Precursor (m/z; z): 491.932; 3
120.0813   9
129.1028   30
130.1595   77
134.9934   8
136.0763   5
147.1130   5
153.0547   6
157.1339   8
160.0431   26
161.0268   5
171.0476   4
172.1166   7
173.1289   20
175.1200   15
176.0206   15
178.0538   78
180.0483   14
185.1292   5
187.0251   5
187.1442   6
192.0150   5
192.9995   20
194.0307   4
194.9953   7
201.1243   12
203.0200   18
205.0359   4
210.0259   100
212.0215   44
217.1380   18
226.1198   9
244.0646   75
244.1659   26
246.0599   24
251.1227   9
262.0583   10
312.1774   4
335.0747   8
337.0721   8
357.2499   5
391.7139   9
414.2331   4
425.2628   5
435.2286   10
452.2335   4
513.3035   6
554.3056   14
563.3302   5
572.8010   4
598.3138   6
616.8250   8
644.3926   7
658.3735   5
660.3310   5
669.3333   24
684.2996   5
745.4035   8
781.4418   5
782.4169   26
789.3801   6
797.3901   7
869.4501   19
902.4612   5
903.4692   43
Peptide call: DGKLVSESSDVLPK [probable, 90%]
Modifications: none | Molecular formula: C63H108N16O24 | Theoretical neutral mass: 1472.7722 Da | Bond coverage: 8 of 13 | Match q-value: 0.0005 | Protein match: Keratin, type II cytoskeletal 8 (KRT8, P05787) | Neutral mass: 1472.774 Da
What each peak is: 129.10 [y1-H2O], 147.11 [y1], 244.17 [y2], 357.25 [y3], 414.23 [b4], 452.23 [b9++], 513.30 [b5], 658.37 [y6], 745.40 [y7]

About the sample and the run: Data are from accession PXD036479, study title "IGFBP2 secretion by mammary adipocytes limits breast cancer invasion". Sample source (organism): Homo sapiens. Experimental condition: material: conditioned medium; extract: GFP-trap immunoprecipitation after DTBP cross-linking. Protease for the digest: trypsin. Instrument used: Q Exactive HF. Fragmentation used: HCD.